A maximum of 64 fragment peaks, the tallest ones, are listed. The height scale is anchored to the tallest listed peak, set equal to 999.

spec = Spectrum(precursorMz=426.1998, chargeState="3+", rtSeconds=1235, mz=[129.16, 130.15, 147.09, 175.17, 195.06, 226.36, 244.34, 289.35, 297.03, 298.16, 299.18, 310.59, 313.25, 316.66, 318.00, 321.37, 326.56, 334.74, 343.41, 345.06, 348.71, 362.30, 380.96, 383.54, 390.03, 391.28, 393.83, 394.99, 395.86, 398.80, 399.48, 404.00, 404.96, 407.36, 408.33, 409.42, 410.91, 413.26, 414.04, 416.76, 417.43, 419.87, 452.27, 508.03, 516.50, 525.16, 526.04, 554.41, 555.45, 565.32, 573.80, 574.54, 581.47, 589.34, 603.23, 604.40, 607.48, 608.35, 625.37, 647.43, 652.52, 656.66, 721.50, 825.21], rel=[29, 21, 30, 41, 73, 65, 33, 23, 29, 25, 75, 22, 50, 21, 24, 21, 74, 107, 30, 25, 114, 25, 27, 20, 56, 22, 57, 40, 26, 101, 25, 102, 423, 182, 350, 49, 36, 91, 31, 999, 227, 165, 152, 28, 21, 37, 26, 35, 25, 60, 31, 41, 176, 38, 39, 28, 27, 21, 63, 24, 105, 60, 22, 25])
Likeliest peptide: M(+15.99)DKYAAEYAAK [firm]
PTMs: oxidation on M1 | Chemical formula: C56H85N13O19S | Calculated monoisotopic mass: 1275.5805 Da | Explained intensity: 16% | Backbone bonds with an ion: 6 of 10 | Species: Bacteroides thetaiotaomicron | Neutral mass: 1275.578 Da | Stretches of unproven order: M1-Y4
Ions assigned: 581.47 (y5+) | 452.27 (y4+) | 348.71 (b6++) | 652.52 (y6+) | 413.26 (b7++) | 625.37 (b5+) | 554.41 (b4+) | 147.09 (y1+) | 362.30 (y7++) | 289.35 (y3+)

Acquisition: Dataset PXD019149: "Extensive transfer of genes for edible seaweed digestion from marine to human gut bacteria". Derived from Bacteroides thetaiotaomicron. Sample conditions: strain: 3731. The proteins underwent trypsin digestion. Fragmentation was carried out by CID, with LTQ Orbitrap Classic as the instrument. Fragment tolerance: 0.5 m/z.